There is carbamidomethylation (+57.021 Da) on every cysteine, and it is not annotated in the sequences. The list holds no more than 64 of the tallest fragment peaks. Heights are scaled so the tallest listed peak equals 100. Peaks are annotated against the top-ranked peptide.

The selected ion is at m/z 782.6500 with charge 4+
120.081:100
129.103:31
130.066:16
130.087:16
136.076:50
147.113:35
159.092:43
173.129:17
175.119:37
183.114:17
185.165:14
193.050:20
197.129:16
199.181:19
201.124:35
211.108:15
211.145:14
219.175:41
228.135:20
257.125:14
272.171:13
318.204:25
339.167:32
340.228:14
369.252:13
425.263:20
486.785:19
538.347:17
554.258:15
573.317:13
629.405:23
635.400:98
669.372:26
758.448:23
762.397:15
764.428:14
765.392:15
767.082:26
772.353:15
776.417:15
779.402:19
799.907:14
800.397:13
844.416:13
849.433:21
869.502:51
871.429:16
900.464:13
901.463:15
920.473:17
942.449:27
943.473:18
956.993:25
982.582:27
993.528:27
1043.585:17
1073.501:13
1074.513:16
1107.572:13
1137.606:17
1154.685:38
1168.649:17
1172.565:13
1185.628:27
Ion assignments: 175.119 (y1 +R), 425.263 (y3 +IH), 538.347 (y4 +L), 635.400 (y5 +P), 318.204 (y5²⁺), 869.502 (y7 +SF), 982.582 (y8 +L), 1168.649 (y9 +W), 762.397 (y12²⁺ +HSM), 993.528 (y16²⁺), 1185.628 (y20²⁺), 871.429 (b15²⁺), 1073.501 (b18²⁺ +SMW), 211.108 (b2-H2O), 339.167 (b3-H2O), 554.258 (b5-H2O), 201.124 (a2), 211.145 (internal PL), 228.135 (internal VQ), 257.125 (internal QQ), 120.081 (imm(F)), 159.092 (imm(W))
Candidate: EVQQSWPSTVFTTLHSMWLSFPLIHR
Conf.: probable, 90%
Mods: none; Bonds covered: 11 of 25; Protein match: UDP-N-acetylglucosamine transferase subunit ALG14 (ALG14, Q96F25); Taxon: Homo sapiens; Order not fixed by the main ion series: E1-W6, P7-V10, F11-L14, S16-M17, S20-F21, I24-H25

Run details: Derived from Homo sapiens. The protease used was trypsin. Dissociation method: HCD.